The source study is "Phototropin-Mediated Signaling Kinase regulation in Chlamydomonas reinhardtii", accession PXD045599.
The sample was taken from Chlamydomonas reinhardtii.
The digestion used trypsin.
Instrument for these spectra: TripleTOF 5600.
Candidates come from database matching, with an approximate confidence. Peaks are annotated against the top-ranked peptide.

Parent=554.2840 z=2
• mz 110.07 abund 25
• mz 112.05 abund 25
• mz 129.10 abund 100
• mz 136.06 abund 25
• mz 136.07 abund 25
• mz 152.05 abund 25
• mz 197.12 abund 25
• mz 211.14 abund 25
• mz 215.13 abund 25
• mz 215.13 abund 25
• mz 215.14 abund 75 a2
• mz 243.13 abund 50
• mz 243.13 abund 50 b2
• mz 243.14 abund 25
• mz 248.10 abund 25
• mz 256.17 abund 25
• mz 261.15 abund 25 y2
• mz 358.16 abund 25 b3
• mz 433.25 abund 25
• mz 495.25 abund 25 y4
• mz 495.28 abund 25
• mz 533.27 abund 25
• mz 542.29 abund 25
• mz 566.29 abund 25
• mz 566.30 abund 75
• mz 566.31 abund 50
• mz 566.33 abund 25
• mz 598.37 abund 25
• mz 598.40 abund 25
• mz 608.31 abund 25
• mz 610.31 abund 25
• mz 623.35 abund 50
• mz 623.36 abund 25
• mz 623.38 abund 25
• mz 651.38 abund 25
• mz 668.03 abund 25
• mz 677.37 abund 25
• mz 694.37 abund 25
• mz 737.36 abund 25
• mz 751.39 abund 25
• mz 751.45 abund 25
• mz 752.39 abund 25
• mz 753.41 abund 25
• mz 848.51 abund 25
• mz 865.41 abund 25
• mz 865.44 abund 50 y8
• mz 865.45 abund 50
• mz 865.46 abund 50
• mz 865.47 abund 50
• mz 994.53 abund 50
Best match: LEDAIAAYNK
How sure: 98%
PTMs: none
Precursor error: -6.6 ppm
Share of listed intensity explained: 15%
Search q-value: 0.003
Residues the ladder does not order: L1-E2, A4-A6, A7-Y8, N9-K10